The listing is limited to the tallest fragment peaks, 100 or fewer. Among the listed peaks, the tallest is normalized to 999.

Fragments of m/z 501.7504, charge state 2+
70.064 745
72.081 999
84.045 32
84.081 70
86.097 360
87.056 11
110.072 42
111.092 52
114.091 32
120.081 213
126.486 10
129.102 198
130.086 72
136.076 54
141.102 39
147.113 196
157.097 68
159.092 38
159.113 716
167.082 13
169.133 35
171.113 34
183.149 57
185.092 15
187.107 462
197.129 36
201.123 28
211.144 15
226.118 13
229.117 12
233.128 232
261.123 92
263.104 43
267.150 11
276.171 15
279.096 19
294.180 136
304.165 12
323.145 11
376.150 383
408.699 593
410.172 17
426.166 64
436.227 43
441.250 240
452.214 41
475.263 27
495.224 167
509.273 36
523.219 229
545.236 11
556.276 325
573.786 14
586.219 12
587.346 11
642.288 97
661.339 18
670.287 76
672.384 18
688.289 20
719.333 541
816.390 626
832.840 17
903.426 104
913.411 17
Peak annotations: 147.113 = y1+ +K; 294.180 = y2+ +F; 441.250 = y3+ +F; 556.276 = y4+ +D; 719.333 = y5+ +Y; 816.390 = y6+ +P; 408.699 = y6++; 903.426 = y7+ +S; 452.214 = y7++; 187.107 = b2+ +VS; 129.102 = y1-H2O+; 130.086 = y1-NH3+; 276.171 = y2-H2O+; 159.113 = a2+; 157.097 = int SP-CO; 167.082 = int SP-H2O; 185.092 = int SP; 233.128 = int PY-CO; 261.123 = int PY; 263.104 = int DF; 279.096 = int YD; 376.150 = int PYD; 410.172 = int DFF; 426.166 = int YDF; 523.219 = int PYDF; 670.287 = int PYDFF; 70.064 = immonium P; 72.081 = immonium V; 84.081 = immonium K-NH3; 120.081 = immonium F; 136.076 = immonium Y
Leading candidate: VSPYDFFK
How sure: 0.99
Runners-up: none
Mods: none | Monoisotopic mass: 1001.4858 Da | Matched intensity: 85% | Bonds covered: 7 of 7 | Protein: RNA polymerase II subunit A C-terminal domain phosphatase (SMACR_08633, A0A8S8ZGJ3) | Organism: Sordaria macrospora

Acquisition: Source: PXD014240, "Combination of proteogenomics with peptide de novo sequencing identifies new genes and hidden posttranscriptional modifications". The origin of the sample is Sordaria macrospora. Sample details: strain: R19027 (wild type); genotype: wild type; genome: PRJNA391581; material: mycelium; time: 7 days; medium: BMM liquid medium; method: trypsin digestion, pH 8. Digestion: trypsin.